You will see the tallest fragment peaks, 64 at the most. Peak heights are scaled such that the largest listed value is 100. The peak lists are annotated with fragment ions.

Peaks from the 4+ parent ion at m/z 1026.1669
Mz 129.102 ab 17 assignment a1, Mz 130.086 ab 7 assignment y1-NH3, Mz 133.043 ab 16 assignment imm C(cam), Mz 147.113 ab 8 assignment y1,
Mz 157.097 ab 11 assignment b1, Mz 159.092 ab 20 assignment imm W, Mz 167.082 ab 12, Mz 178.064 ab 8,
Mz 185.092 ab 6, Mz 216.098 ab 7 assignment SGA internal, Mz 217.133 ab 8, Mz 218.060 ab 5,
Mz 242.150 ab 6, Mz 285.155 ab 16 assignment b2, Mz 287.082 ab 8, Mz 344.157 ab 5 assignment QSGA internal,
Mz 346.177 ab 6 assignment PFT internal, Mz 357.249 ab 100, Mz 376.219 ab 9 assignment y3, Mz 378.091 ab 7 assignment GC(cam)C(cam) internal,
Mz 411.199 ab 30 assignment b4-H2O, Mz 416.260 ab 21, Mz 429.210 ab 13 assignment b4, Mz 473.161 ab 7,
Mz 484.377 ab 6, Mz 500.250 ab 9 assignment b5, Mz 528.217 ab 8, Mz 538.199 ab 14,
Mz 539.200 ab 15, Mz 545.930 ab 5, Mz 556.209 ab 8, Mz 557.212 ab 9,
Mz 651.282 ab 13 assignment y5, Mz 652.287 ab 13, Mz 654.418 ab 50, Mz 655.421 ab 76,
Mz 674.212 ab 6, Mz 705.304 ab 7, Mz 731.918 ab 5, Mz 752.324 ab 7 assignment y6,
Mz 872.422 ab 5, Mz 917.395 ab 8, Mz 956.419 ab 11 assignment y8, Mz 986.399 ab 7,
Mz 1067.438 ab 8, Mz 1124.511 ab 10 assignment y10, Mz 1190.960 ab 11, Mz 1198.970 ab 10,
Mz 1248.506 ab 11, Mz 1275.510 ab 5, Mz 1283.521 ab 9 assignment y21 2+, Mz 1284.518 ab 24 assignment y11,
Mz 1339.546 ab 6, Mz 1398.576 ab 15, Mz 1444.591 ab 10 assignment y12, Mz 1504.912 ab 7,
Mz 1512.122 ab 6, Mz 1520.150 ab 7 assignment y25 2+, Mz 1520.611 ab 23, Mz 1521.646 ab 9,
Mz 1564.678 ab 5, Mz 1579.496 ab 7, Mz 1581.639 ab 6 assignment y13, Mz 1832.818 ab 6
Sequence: (carb)-LQSGAWGC(cam)C(cam)PFTQAVC(cam)C(cam)EDHIHC(cam)C(cam)PAGFTC(cam)DTQK (highly likely, 90%)
Mods: carbamylation on the N-terminus, carbamidomethylation on C8, carbamidomethylation on C9, carbamidomethylation on C16, carbamidomethylation on C17, carbamidomethylation on C23, carbamidomethylation on C24 and carbamidomethylation on C30 | Chemical formula: C168H249N51O56S7 | Monoisotopic mass: 4100.6249 Da | Neutral mass: 4100.638 Da | Order not shown by the fragments: S3-G4, W6-C9, P10-Q13, A14-I21, P25-A26, G27-F28, C30-D31, T32-Q33

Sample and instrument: The sample is from Homo sapiens. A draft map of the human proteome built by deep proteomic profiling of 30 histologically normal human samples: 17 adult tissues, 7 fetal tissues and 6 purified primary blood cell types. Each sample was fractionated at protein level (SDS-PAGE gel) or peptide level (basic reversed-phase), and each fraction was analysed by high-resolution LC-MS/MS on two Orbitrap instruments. Sample details: clinical group: histologically normal; time: adult; material: monocytes; extract: basic reversed-phase peptide fractionation; method: basic reversed-phase fractionation, LTQ Orbitrap Elite; fraction: 26. Proteolysis was carried out with trypsin. The technique used to fragment the peptides was HCD.